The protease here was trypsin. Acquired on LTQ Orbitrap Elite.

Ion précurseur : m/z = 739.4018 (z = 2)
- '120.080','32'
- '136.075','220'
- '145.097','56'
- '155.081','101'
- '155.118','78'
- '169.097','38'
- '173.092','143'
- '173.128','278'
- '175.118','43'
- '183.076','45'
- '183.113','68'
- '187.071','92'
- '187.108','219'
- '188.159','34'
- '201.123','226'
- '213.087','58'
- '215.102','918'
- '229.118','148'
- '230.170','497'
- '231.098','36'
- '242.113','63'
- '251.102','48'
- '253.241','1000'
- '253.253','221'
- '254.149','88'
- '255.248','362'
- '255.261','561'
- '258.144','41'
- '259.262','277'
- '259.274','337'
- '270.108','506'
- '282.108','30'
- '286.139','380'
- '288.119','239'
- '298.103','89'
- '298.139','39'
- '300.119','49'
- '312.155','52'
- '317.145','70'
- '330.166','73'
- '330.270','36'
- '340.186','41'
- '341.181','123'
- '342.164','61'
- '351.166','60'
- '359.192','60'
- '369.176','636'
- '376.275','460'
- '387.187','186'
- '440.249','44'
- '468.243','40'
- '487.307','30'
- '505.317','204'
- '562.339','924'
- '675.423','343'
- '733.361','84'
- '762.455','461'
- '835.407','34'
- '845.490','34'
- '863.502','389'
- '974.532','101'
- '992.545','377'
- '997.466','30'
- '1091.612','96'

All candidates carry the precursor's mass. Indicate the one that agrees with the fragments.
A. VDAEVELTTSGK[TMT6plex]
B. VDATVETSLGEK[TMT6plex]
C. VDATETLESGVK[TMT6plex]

VDATVETSLGEK[TMT6plex], listed as B.

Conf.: confident
Annotation: 562.339 [y3]; 215.102 [b2]; 369.176 [b4-H2O]; 270.108 [DAT-H2O internal]; 230.170 [intact tag]; 762.455 [y5]; 376.275 [y1]; 863.502 [y6]; 286.139 [b3]; 992.545 [y7]; 675.423 [y4]; 173.128 [TV-CO internal]; 288.119 [DAT internal]; 201.123 [TV internal]; 187.108 [a2]; 505.317 [y2]; 387.187 [b4]; 229.118 [VE internal]; 173.092 [AT internal]; 155.081 [AT-H2O internal]; 974.532 [y7-H2O]; 1091.612 [y8]; 187.071 [DA internal]; 330.166 [TVE internal]; 183.113 [TV-H2O internal]; 359.192 [a4]; 213.087 [ET-H2O internal]; 145.097 [AT-CO internal]; 312.155 [TVE-H2O internal]; 258.144 [a3]; 468.243 [b5-H2O]; 231.098 [ET internal]; 845.490 [y6-H2O]; 487.307 [y2-H2O]